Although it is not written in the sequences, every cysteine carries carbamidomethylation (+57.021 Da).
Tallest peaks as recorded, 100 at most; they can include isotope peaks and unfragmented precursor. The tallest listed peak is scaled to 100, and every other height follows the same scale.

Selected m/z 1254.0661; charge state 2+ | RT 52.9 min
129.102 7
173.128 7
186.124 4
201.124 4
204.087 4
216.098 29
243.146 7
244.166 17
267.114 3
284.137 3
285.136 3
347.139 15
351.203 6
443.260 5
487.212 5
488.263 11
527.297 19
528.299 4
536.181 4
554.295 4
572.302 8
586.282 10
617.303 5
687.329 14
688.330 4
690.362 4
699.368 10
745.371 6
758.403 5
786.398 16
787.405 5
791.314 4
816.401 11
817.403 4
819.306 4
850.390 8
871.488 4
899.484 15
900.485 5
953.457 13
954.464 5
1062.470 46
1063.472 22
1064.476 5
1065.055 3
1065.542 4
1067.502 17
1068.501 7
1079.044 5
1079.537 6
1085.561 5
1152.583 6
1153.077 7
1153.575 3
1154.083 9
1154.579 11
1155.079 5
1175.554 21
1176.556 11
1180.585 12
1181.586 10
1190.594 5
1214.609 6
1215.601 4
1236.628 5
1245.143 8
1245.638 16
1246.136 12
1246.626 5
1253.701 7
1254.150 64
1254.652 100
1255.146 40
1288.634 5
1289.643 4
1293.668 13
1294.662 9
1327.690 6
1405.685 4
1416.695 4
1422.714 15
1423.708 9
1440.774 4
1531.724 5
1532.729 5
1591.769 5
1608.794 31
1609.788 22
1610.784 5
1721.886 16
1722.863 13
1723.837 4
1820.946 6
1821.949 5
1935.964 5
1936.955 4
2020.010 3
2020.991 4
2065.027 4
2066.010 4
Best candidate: SQMYSTDYDQILPDCYPWPK [90%]
PTMs: only the fixed ones | Elemental formula: C113H159N25O36S2 | Calculated monoisotopic mass: 2506.0821 Da | Precursor mass error: +14.2 ppm | Bond coverage: 11 of 19 | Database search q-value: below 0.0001
Matched peaks: 129.102 y1-H2O | 216.098 b2 | 244.166 y2 | 347.139 b3 | 527.297 y4 | 528.299 y4 iso1 | 536.181 int. PDCY | 690.362 y5 | 850.390 y6 | 1062.470 y8 | 1063.472 y8 iso1 | 1064.476 y8 iso2 | 1175.554 y9 | 1176.556 y9 iso1 | 1288.634 y10 | 1289.643 y10 iso1 | 1416.695 y11 | 1531.724 y12 | 1532.729 y12 iso1

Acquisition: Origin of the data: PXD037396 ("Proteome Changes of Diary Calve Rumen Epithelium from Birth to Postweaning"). The sample analysed here came from Bos taurus. Sample conditions: strain: Holstein; material: rumen epithelium. The peptides come from proteins digested with trypsin. Instrument: Q Exactive HF, HCD.